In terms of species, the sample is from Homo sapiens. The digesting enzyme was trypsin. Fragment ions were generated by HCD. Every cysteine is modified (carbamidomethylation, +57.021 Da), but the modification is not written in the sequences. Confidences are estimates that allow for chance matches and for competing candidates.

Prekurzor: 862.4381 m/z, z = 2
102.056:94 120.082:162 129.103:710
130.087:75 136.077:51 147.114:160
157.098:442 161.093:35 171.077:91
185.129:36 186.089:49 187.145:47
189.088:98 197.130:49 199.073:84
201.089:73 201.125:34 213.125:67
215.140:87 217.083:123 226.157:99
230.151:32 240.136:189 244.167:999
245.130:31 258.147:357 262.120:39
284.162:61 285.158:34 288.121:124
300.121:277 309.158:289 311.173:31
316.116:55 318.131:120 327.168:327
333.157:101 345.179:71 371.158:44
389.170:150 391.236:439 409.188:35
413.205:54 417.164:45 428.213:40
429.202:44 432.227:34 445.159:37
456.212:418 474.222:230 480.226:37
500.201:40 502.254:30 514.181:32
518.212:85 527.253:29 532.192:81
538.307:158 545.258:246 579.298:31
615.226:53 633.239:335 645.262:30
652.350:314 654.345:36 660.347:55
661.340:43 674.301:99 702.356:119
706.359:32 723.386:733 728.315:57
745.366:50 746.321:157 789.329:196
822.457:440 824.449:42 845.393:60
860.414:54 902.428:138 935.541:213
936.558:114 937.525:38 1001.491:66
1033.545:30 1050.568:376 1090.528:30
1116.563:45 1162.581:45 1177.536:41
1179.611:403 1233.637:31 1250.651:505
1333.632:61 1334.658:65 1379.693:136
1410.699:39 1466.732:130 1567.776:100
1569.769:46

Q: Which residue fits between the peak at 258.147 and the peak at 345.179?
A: The spacing of 87.032 matches serine (S), whose residue mass is 87.032.

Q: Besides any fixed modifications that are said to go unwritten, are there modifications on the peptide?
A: Yes. To be listed: carbamylation on the N-terminus.

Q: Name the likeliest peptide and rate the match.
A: (+43.01)-ITSEAEDLVANFFPK [0.99]

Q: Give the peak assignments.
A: 102.056 -> E immonium | 120.082 -> F immonium | 129.103 -> a(1) | 130.087 -> y(1)-NH3 | 147.114 -> y(1) | 157.098 -> b(1) | 161.093 -> int. TS-CO | 171.077 -> int. TS-H2O | 186.089 -> int. AN | 189.088 -> int. TS | 199.073 -> int. SE-H2O | 201.089 -> int. EA | 217.083 -> int. SE | 226.157 -> y(2)-H2O | 230.151 -> a(2) | 240.136 -> b(2)-H2O | 244.167 -> y(2) | 245.130 -> int. FP | 258.147 -> b(2) | 262.120 -> int. NF | 285.158 -> int. VAN | 288.121 -> int. SEA | 300.121 -> int. TSE-H2O | 316.116 -> int. AED | 318.131 -> int. TSE | 327.168 -> b(3)-H2O | 333.157 -> int. ANF | 345.179 -> b(3) | 389.170 -> int. TSEA | 391.236 -> y(3) | 409.188 -> int. NFF | 417.164 -> int. SEAE | 429.202 -> int. AEDL | 432.227 -> int. VANF | 445.159 -> int. EAED | 456.212 -> b(4)-H2O | 474.222 -> b(4) | 480.226 -> int. ANFF | 527.253 -> b(5)-H2O | 538.307 -> y(4) | 545.258 -> b(5) | 652.350 -> y(5) | 674.301 -> b(6) | 706.359 -> y(6)-NH3 | 723.386 -> y(6) | 789.329 -> b(7) | 822.457 -> y(7) | 935.541 -> y(8) | 1001.491 -> b(9) | 1033.545 -> y(9)-NH3 | 1050.568 -> y(9) | 1162.581 -> y(10)-NH3 | 1179.611 -> y(10) | 1250.651 -> y(11) | 1333.632 -> b(12) | 1379.693 -> y(12) | 1466.732 -> y(13) | 1567.776 -> y(14)

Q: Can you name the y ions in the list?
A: y1, y2, y3, y4, y5, y6, y7, y8, y9, y10, y11, y12, y13 and y14.